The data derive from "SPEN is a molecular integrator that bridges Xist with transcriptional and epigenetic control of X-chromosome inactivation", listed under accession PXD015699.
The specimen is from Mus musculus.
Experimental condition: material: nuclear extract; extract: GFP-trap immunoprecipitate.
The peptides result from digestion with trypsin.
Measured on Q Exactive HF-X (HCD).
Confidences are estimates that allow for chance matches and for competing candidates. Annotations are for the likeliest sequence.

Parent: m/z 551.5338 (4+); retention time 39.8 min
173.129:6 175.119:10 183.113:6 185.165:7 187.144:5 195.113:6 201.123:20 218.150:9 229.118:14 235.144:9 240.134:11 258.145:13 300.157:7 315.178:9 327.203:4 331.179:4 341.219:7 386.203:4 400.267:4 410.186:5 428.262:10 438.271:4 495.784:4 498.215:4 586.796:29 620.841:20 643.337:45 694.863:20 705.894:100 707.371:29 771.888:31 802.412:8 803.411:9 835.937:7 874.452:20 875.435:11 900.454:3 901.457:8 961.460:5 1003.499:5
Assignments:
- y_5^2, 331.179
- b_3, 315.178
- b_4, 428.262
- b_10^2, 586.796
- b_11^2, 643.337
- b_12^2, 707.371
- b_13^2, 771.888
- b_14^2, 835.937
- b_15^2, 900.454
- y_2-NH3, 258.145
- y_3-H2O, 386.203
- a_4, 400.267
Rank 1: RTGIQEMREALQEKEEQK - 90%
Modifications: none; Formula: C90H155N29O33S; Intensity explained: 35%; Backbone bonds with an ion: 8 of 17; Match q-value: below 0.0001; Species: Mus musculus; Observed mass: 2202.106 Da; Order taken from the database: R1-G3, Q5-A10, E16-K18